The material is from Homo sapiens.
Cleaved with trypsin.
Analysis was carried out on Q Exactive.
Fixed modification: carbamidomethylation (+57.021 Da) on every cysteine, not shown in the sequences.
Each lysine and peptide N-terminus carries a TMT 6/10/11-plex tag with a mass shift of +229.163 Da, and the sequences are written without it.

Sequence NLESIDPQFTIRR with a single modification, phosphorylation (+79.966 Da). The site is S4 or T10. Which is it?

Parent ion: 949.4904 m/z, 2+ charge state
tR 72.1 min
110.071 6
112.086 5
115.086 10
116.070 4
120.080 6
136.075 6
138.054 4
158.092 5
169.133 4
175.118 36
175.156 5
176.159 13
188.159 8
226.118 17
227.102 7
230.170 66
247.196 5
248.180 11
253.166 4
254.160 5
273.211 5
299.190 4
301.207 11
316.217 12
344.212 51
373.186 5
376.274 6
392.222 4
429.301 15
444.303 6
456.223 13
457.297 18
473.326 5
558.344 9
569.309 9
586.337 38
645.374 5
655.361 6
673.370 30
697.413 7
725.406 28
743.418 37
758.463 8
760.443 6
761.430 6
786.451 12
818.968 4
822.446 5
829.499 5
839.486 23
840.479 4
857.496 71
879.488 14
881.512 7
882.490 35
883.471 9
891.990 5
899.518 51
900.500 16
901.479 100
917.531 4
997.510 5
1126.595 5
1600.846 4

Modification site T10, peptide NLESIDPQFT[Phospho]IRR. T10 accounts for b4 at 673.370, b5 at 786.451 and b6 at 901.479, which S4 cannot do.

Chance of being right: 0.99
Marked peaks:
| m/z | ion |
|---|---|
| 112.086 | immonium R-NH3 |
| 120.080 | immonium F |
| 158.092 | y1-NH3 |
| 175.118 | y1 |
| 226.118 | internal PQ |
| 230.170 | intact tag |
| 316.217 | a1 |
| 344.212 | b1 |
| 373.186 | internal PQF |
| 429.301 | a2 |
| 444.303 | y3 |
| 457.297 | b2 |
| 558.344 | a3 |
| 569.309 | b3-NH3 |
| 586.337 | b3 |
| 645.374 | a4 |
| 655.361 | b4-H2O |
| 673.370 | b4 |
| 758.463 | a5 |
| 786.451 | b5 |
| 883.471 | b6-H2O |
| 899.518 | y7-H3PO4 |
| 900.500 | precursor-H3PO4++ |
| 901.479 | b6 |
| 1126.595 | b8 |